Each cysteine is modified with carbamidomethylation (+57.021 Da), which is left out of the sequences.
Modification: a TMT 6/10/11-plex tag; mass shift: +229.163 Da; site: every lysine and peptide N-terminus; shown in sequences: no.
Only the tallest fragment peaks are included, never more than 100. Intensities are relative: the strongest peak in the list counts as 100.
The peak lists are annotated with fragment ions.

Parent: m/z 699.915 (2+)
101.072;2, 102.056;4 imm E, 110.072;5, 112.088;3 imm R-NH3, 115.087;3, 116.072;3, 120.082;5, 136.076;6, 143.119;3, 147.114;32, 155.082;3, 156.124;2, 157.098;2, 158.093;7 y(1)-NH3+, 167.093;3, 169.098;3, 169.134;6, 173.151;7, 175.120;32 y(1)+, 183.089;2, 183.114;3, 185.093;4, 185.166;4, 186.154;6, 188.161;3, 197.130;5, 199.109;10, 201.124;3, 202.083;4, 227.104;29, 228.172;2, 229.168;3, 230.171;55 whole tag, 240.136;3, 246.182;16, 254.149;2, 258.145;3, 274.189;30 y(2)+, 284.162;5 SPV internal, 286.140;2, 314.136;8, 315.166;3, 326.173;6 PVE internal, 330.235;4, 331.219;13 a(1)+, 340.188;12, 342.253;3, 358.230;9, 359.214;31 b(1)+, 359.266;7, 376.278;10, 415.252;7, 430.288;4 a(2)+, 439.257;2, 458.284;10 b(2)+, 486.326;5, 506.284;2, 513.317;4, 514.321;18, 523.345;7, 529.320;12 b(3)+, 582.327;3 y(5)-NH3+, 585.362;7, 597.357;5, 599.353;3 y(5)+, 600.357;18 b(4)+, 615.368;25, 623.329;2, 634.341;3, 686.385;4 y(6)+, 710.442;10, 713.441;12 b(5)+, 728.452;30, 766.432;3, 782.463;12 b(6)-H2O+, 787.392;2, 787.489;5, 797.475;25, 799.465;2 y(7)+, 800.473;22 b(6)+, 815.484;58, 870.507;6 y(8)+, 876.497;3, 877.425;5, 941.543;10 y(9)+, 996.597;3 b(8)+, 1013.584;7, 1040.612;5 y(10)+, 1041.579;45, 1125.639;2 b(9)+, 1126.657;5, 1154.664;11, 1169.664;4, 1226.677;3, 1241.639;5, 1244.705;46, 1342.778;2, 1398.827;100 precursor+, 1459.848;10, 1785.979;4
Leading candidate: EVAALSPVEVR
Chance of being right: 90%
Molecular formula: C59[13C]4H108N15[15N]O19; Theoretical neutral mass: 1397.8081 Da; Share of listed intensity explained: 40%; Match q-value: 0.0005; From protein: ATP phosphoribosyltransferase regulatory subunit (hisZ, Q0K971); Organism: Cupriavidus necator

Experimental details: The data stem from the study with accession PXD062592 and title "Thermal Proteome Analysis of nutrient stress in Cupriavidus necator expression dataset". The sample analysed here came from Cupriavidus necator H16. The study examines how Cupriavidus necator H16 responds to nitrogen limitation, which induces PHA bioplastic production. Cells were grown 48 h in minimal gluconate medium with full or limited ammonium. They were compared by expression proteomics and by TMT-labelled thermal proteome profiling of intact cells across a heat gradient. Peptides were produced with trypsin as the protease. Acquisition instrument: Q Exactive. Fragments with a clear isotope pattern were recalculated as singly charged ions.